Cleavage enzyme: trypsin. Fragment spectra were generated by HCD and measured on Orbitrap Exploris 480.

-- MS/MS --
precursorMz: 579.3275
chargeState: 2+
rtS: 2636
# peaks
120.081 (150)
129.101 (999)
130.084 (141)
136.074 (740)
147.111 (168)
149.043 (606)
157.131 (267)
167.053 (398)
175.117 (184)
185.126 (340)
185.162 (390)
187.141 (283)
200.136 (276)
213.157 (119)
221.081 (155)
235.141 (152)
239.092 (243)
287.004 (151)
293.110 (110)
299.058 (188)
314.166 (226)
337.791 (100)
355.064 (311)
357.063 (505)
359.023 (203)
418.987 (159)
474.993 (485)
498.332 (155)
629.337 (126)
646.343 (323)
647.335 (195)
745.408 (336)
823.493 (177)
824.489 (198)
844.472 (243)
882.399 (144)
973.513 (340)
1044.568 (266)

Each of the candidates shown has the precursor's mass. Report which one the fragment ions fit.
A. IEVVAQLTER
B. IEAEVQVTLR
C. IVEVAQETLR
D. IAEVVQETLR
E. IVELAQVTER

Candidate D: IAEVVQETLR. b and y ions that find a matching peak: 3 for A, 4 for B, 4 for C, 8 for D and 3 for E.

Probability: 0.99
Assigned peaks:
* 157.131 = a_2
* 175.117 = y_1
* 185.126 = b_2
* 314.166 = b_3
* 646.343 = y_5
* 745.408 = y_6
* 844.472 = y_7
* 973.513 = y_8
* 1044.568 = y_9